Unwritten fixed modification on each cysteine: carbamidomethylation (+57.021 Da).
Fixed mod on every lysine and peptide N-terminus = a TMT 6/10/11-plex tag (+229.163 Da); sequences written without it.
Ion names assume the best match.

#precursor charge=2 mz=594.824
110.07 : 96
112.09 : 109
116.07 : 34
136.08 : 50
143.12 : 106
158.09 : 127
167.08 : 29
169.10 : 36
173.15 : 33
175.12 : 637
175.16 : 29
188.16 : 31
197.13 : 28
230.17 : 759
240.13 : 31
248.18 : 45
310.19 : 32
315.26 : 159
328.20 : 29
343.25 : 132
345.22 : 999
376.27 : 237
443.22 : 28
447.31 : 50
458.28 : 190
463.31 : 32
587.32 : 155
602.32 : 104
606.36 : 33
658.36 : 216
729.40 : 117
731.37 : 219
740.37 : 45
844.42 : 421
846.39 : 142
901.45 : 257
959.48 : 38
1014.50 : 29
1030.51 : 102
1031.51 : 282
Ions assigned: y1 at 175.12, y3 at 345.22, y6 at 602.32, y7 at 731.37, y8 at 846.39, b1 at 343.25, b2 at 458.28, b3 at 587.32, b4 at 658.36, b5 at 729.40, b6 at 844.42, b7 at 901.45, y1-NH3 at 158.09, y3-NH3 at 328.20, y4-NH3 at 443.22, a1 at 315.26, immonium R-NH3 at 112.09, tag ion at 230.17
Top candidate: IDEAADGIR (prob. 99%)
Mods: only the fixed ones
Share of listed intensity explained: 77%
Bonds covered: 8 of 8
From protein: F5/8 type C domain-containing protein (CHLRE_17g700700v5, A0A2K3CNX6)
Residues: 2593-2601
Taxon: Chlamydomonas reinhardtii
Residues the ladder does not order: none

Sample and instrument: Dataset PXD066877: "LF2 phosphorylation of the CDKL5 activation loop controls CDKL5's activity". The sample was sourced from Chlamydomonas reinhardtii. The sample: method: TMT 6-plex, Q Exactive Plus. For digestion, trypsin was used. Fragmentation method: HCD.